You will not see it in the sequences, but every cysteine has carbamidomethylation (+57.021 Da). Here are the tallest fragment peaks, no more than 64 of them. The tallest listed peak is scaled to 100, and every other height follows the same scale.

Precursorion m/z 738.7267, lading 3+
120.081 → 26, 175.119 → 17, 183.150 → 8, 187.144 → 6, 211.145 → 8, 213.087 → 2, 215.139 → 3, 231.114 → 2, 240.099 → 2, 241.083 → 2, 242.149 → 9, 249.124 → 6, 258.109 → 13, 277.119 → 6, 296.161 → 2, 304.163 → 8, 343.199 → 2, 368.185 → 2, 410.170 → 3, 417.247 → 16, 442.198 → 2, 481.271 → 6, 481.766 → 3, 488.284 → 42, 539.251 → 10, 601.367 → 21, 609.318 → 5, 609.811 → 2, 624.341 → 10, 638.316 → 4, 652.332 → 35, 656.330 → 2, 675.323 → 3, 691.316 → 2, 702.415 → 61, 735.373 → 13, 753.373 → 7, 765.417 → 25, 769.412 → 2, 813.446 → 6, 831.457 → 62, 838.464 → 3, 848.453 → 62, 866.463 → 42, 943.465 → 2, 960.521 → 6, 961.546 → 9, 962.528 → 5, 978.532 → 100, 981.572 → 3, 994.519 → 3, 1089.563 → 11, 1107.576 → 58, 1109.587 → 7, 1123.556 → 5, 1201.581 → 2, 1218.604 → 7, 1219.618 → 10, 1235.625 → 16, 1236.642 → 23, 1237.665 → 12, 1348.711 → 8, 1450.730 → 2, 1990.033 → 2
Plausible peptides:
- IPPTENITLQEFETLALER | 99%
PTMs: none
Formula: C99H160N24O33
Calculated monoisotopic mass: 2213.1580 Da
Precursor mass error: +0.1 ppm
Explained intensity: 88%
Cleavages seen: 14 of 18
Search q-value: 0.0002
Protein's organism: Trichoplusia ni
Residues whose order the peaks leave open: I1-P2, P3-N6
Peak labels: 120.081 = immonium F, 175.119 = y1, 183.150 = a2, 187.144 = int. IT-CO, 211.145 = b2, 215.139 = int. IT, 240.099 = int. QE-H2O, 242.149 = int. LQ, 249.124 = int. EF-CO, 258.109 = int. QE, 277.119 = int. EF, 296.161 = int. PPT, 304.163 = y2, 343.199 = y6-NH3^2+, 417.247 = y3, 488.284 = y4, 539.251 = int. PPTEN, 601.367 = y5, 609.318 = y10-H2O^2+, 609.811 = y10-NH3^2+, 652.332 = b6, 656.330 = int. PTENIT, 702.415 = y6, 765.417 = b7, 813.446 = y7-H2O, 831.457 = y7, 838.464 = a8, 848.453 = b8-H2O, 866.463 = b8, 960.521 = y8-H2O, 961.546 = b9-H2O, 962.528 = b9-NH3, 978.532 = y8, 1089.563 = y9-H2O, 1107.576 = y9, 1218.604 = y10-NH3, 1219.618 = b11-NH3, 1235.625 = y10, 1236.642 = b11, 1348.711 = y11

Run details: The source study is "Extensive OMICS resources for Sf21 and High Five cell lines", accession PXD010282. The study's record names Spodoptera frugiperda and Trichoplusia ni. The sample: strain: High Five; material: cells; extract: tryptic peptides, high pH reversed-phase prefractionated; method: MaxQuant Andromeda peak list, HCD FTMS. The protease used was trypsin. Fragment peaks have been charge-reduced to 1+ wherever their charge could be determined.